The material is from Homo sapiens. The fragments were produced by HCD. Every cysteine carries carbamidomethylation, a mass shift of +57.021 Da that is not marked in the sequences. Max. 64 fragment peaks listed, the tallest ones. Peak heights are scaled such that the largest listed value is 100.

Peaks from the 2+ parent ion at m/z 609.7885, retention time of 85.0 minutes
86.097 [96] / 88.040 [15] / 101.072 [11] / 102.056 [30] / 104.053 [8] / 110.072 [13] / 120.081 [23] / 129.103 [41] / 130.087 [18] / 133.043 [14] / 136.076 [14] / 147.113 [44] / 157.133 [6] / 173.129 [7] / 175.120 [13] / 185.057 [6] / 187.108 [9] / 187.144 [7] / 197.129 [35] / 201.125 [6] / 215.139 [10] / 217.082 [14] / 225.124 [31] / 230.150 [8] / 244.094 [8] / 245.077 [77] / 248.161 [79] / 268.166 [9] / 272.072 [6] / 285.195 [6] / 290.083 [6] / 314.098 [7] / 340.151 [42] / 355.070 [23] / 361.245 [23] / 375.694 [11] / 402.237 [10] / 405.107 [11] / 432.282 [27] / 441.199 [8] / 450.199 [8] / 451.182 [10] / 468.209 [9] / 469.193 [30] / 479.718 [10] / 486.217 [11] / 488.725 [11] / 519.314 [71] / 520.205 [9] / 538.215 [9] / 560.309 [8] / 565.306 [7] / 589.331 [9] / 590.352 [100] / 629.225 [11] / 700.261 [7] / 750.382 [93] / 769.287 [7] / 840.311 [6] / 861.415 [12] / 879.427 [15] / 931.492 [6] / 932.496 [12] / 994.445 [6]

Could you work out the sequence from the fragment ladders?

The precursor at m/z 609.7885, charge 2+, has a neutral mass of 1217.562 Da.

y series, C-terminal residue first, counted from water plus a proton (19.018):
y1 147.113: +128.095 = K
y2 248.161: +101.048 = T
y3 361.245: +113.084 = L/I
y4 432.282: +71.037 = A
y5 519.314: +87.032 = S
y6 590.352: +71.038 = A
y7 750.382: +160.030 = C(+57.02)
y8 879.427: +129.045 = E
y9 994.445: +115.018 = D
From the final y ion to the full peptide (MH+): 224.12 = an unresolved gap

The b ions, taken from the N-terminus, build up from a proton (1.007):
b(n) 225.124: +224.117 = an unresolved gap
b(n) 340.151: +115.027 = D
b(n) 469.193: +129.042 = E
b(n) 629.225: +160.032 = C(+57.02)
b(n) 700.261: +71.036 = A

Together the steps give [224.117]DECASALTK, with each open stretch written as its mass. L stands for leucine or isoleucine, which have the same mass.

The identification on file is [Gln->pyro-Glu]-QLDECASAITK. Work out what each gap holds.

The gap of 224.117 is [Gln->pyro-Glu]-QL, calculated 224.116.
Total: 1217.560 Da calculated, 1217.562 Da from the precursor.

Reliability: almost certain
Labelled peaks: imm L/I 86.097, imm D 88.040, imm Q 101.072, imm E 102.056, y1-H2O 129.103, y1-NH3 130.087, imm C(cam) 133.043, y1 147.113, internal-IT-CO 187.144, a2 197.129, internal-IT 215.139, internal-DE-CO 217.082, b2 225.124, y2-H2O 230.150, internal-DE 245.077, y2 248.161, internal-EC-H2O 272.072, internal-EC 290.083, b3 340.151, y3 361.245, y7^2+ 375.694, internal-DEC 405.107, y4 432.282, a4 441.199, b4-H2O 451.182, b4 469.193, y9-H2O^2+ 488.725, y5 519.314, y6 590.352, b5 629.225, b6 700.261, y7 750.382, b7-H2O 769.287, y8-H2O 861.415, y8 879.427, y9 994.445